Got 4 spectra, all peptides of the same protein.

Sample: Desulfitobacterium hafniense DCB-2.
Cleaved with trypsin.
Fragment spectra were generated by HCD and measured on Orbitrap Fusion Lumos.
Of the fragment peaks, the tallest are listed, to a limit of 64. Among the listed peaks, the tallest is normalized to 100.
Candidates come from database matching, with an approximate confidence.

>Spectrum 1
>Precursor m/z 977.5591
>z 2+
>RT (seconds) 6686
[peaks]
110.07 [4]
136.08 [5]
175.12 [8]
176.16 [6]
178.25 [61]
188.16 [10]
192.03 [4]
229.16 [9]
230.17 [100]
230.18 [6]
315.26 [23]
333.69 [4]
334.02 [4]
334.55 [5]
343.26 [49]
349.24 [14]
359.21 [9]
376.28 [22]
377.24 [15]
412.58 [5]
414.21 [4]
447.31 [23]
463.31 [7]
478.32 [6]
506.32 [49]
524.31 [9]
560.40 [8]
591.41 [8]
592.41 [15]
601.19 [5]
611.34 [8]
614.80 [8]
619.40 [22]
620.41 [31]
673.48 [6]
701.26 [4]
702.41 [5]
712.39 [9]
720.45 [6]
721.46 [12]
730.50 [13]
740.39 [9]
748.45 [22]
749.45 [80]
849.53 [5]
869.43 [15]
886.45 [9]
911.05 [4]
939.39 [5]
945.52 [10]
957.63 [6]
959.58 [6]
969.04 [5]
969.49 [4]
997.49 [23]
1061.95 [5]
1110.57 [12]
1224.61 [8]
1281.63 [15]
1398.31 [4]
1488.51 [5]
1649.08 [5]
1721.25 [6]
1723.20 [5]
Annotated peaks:
| m/z | ion |
|---|---|
| 230.17 | cleaved tag |
| 997.49 | b6 |
| 447.31 | y2 |
| 376.28 | y1 |
| 1281.63 | b9 |
| 869.43 | b5 |
| 377.24 | b1 |
| 349.24 | a1 |
| 730.50 | y5 |
| 1110.57 | b7 |
| 712.39 | a4 |
| 524.31 | b2 |
| 740.39 | b4 |
| 560.40 | y3 |
| 1224.61 | b8 |
| 611.34 | b3 |
| 673.48 | y4 |
| 957.63 | y7 |
| 969.04 | precursor-NH3++ |
| 969.49 | a6 |
Rank 1: [+229.1629]-FFSEEQLNGLIAK[+229.1629]
Confidence: confident
Could also be: nothing close

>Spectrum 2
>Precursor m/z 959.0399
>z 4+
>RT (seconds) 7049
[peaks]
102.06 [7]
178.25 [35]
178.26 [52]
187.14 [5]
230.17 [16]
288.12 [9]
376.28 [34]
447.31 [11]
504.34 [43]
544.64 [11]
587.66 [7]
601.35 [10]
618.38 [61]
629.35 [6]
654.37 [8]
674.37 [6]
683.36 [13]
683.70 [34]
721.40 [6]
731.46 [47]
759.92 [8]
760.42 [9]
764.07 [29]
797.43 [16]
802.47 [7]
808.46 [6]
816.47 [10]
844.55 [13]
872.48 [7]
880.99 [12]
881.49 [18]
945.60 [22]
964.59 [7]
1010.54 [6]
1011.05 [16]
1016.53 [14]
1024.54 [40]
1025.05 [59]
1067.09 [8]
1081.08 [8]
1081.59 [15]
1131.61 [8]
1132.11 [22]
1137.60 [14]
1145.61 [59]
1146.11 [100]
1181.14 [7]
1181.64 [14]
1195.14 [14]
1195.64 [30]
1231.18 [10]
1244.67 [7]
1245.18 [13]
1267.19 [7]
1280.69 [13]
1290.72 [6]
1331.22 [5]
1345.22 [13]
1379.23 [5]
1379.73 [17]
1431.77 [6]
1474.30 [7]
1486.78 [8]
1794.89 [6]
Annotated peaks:
| m/z | ion |
|---|---|
| 1146.11 | b19++ iso1 |
| 618.38 | y4 |
| 1025.05 | b17++ iso1 |
| 1145.61 | b19++ |
| 731.46 | y5 |
| 504.34 | y3 |
| 1024.54 | b17++ |
| 376.28 | y1 |
| 1195.64 | b20++ iso1 |
| 764.07 | b19+++ |
| 945.60 | y7 |
| 881.49 | b14++ iso1 |
| 1379.73 | b24-NH3++ |
| 230.17 | cleaved tag |
| 1081.59 | b18++ iso1 |
| 1195.14 | b20++ |
| 844.55 | y6 |
| 683.36 | b17+++ |
| 1245.18 | b21++ iso1 |
| 880.99 | b14++ |
| 447.31 | y2 |
| 544.64 | b13+++ |
| 816.47 | b13++ |
| 601.35 | y4-NH3 |
| 760.42 | b12++ iso1 |
| 288.12 | internal ETG |
| 759.92 | b12++ |
| 1486.78 | b26-NH3++ |
| 654.37 | b10++ |
| 1081.08 | b18++ |
| 1244.67 | b21++ |
| 872.48 | b14-NH3++ |
| 102.06 | immonium E |
| 964.59 | b6 |
| 587.66 | b14+++ |
| 1290.72 | b10-NH3 |
| 1379.23 | b24-H2O++ |
Rank 1: [+229.1629]-VRPRPEGATNPNLETGEIEVVAESLTILNGAK[+229.1629]
Confidence: confident
Could also be: nothing close

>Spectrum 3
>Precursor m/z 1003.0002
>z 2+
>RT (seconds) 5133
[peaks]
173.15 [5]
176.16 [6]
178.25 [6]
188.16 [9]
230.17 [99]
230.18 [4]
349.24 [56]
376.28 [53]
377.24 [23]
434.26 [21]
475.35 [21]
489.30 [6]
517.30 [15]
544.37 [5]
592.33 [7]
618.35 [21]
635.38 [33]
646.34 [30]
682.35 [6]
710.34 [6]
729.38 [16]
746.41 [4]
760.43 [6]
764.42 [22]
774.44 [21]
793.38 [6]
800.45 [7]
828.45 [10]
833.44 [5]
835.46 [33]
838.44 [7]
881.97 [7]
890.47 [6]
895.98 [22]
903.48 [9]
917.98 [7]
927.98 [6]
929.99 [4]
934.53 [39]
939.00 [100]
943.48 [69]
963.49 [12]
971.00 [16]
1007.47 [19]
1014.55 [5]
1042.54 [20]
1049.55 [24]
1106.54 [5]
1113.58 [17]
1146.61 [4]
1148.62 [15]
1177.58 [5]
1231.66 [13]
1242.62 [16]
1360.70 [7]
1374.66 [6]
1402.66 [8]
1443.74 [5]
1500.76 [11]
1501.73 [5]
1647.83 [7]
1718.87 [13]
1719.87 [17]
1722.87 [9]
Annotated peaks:
| m/z | ion |
|---|---|
| 230.17 | cleaved tag |
| 349.24 | a1 |
| 376.28 | y1 |
| 934.53 | y6 |
| 835.46 | y5 |
| 635.38 | y3 |
| 646.34 | b4-CH4SO |
| 1049.55 | y7 |
| 377.24 | b1 |
| 764.42 | y4 |
| 434.26 | b2 |
| 618.35 | y3-NH3 |
| 475.35 | y2 |
| 1007.47 | b7-CH4SO |
| 971.00 | precursor-CH4SO++ |
| 517.30 | b3-CH4SO |
| 1148.62 | y8 |
| 1231.66 | y9-CH4SO |
| 1360.70 | y10-CH4SO |
| 793.38 | b5-CH4SO |
| 682.35 | a4 |
| 710.34 | b4 |
| 1106.54 | b8-CH4SO |
| 1177.58 | b9-CH4SO |
| 746.41 | y4-H2O |
Rank 1: [+229.1629]-FGM[+15.9949]EM[+15.9949]VDVAEC[+57.0215]VK[+229.1629]
Confidence: confident
Could also be: nothing close

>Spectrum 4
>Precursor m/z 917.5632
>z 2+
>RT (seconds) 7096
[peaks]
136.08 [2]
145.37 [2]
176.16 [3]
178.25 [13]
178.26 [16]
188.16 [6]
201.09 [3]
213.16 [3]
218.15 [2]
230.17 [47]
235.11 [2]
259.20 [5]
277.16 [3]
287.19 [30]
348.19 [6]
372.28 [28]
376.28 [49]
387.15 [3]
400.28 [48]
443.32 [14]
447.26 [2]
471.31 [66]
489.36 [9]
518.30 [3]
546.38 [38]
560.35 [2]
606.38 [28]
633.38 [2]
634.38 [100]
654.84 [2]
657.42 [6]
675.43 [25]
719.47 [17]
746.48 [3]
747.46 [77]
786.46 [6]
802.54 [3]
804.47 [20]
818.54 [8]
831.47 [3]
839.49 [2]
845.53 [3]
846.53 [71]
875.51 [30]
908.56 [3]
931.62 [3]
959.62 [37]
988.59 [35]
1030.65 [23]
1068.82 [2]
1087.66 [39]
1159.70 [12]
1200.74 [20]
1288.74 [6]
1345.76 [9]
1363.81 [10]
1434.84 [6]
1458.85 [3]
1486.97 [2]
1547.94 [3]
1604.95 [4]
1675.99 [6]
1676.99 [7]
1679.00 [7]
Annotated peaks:
| m/z | ion |
|---|---|
| 634.38 | b4 |
| 747.46 | b5 |
| 846.53 | b6 |
| 471.31 | b3 |
| 376.28 | y1 |
| 400.28 | b2 |
| 230.17 | cleaved tag |
| 1087.66 | y8 |
| 546.38 | y3 |
| 959.62 | b7 |
| 988.59 | y7 |
| 875.51 | y6 |
| 287.19 | b1 |
| 606.38 | a4 |
| 372.28 | a2 |
| 675.43 | y4 |
| 1030.65 | b8 |
| 804.47 | y5 |
| 1200.74 | y9 |
| 719.47 | a5 |
| 443.32 | a3 |
| 1159.70 | b9 |
| 1363.81 | y10 |
| 1345.76 | b11 |
| 489.36 | y2 |
| 818.54 | a6 |
| 657.42 | y4-H2O |
| 1434.84 | y11 |
| 1288.74 | b10 |
| 786.46 | y5-H2O |
| 348.19 | internal LAY |
| 259.20 | a1 |
| 1547.94 | y12 |
| 277.16 | internal YI |
| 387.15 | internal AEEG |
| 908.56 | precursor-H2O++ |
| 1458.85 | b12 |
| 201.09 | internal AE |
| 213.16 | internal IV |
| 931.62 | a7 |
| 136.08 | immonium Y |
| 235.11 | internal AY |
| 447.26 | internal AYIV |
Rank 1: [+229.1629]-GLAYIVLAEEGIK[+229.1629]
Confidence: confident
Could also be: nothing close

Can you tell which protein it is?
Aspartate--tRNA(Asp/Asn) ligase (aspS, B8FQR6).

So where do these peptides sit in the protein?
VRPRPEGATNPNLETGEIEVVAESLTILNGAK (78-109), FGMEMVDVAECVK (294-306), GLAYIVLAEEGIK (353-365), FFSEEQLNGLIAK (371-383).

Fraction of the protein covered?
Together they cover 71 out of 592 residues (12%).